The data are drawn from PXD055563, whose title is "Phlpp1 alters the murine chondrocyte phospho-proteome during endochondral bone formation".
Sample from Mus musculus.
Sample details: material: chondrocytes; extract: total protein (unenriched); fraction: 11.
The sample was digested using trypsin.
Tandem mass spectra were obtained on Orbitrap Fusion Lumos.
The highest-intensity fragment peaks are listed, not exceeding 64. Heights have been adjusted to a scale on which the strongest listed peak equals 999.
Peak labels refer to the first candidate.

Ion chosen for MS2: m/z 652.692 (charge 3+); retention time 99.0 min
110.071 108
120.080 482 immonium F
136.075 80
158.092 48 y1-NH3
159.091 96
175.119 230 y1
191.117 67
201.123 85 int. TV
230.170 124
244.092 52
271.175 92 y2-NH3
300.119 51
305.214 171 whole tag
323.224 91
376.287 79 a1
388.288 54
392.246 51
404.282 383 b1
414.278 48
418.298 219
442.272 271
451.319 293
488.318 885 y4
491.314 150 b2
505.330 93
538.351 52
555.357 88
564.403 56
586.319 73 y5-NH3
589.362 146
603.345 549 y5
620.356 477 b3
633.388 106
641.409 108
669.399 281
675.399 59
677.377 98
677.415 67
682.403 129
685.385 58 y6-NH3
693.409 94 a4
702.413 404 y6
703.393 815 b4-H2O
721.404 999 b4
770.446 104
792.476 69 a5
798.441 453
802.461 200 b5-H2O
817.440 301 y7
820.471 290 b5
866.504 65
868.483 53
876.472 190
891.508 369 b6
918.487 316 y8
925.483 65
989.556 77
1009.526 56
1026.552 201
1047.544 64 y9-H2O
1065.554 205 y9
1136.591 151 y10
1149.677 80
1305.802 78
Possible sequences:
1. (+304.21)-VSETVAFTDVN(+0.98)SILR | 99%
Mods: a TMTpro tag on the N-terminus and deamidation on N11
Monoisotopic mass: 1955.0536 Da
Measured neutral mass: 1955.054 Da
Order not fixed by the main ion series: S12-L14